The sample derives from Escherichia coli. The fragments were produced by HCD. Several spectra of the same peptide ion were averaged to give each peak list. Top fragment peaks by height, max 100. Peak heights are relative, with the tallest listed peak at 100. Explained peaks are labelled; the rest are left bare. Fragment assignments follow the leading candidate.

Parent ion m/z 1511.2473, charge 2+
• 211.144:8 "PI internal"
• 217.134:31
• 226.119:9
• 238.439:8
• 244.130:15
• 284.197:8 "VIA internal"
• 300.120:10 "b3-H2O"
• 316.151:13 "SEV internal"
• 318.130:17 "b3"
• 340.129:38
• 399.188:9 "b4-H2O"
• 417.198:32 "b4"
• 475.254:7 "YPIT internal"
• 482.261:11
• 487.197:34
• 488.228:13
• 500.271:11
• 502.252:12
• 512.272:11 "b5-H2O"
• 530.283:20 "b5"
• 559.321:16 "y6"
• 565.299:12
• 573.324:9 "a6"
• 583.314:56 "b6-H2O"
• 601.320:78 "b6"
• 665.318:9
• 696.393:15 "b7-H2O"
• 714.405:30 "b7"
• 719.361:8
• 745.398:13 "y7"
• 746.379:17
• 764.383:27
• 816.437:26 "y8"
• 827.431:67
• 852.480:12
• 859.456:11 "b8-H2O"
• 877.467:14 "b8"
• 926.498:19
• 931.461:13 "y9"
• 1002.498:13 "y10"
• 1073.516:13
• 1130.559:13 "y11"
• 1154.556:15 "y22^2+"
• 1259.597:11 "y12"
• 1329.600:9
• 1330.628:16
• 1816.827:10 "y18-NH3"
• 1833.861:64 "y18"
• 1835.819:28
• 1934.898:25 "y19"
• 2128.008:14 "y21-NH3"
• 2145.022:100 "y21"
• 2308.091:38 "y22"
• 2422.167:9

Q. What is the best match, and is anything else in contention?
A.
#1 TSEVIAIYPITPSSTMAEQADAWAGNGLK | 0.99

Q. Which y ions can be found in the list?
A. y6, y7, y8, y9, y10, y11, y12, y18, y19, y21 and y22.